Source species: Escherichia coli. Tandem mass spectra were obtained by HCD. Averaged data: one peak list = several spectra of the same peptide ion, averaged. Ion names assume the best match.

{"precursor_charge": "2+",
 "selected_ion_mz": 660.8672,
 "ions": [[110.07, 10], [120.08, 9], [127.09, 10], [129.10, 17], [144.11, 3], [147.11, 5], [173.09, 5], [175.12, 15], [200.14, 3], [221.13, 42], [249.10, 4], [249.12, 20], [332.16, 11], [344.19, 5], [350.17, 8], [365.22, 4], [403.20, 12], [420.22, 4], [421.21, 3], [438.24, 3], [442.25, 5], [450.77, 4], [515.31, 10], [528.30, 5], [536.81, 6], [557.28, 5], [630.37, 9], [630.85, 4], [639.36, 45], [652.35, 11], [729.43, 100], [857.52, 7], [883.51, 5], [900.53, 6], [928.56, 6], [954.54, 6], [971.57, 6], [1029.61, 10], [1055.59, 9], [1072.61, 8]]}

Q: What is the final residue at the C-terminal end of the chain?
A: Arginine (R).

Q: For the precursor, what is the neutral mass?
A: Result 1319.720 Da; calc: (m/z − 1.00728) × 2.

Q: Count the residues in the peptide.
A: Peptide length = 11 residues.

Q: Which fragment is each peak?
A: y6 = 729.43, a2 = 221.13, b2 = 249.12, y1 = 175.12, b4-18 = 403.20, prec-17^2 = 652.35, b3-18 = 332.16, immonium F = 120.08, y9-17 = 1055.59, b3 = 350.17, y9 = 1072.61, y9^2 = 536.81, y8-17 = 954.54, y7 = 900.53, y8 = 971.57, y7-17^2 = 442.25, int TAK[+43.0058] = 344.19, int TA = 173.09, y7-17 = 883.51, y9-17^2 = 528.30, y7^2 = 450.77, y6^2 = 365.22, b4 = 421.21

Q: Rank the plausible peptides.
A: TFTAK[+43.0058]PETVKR - confident, 99%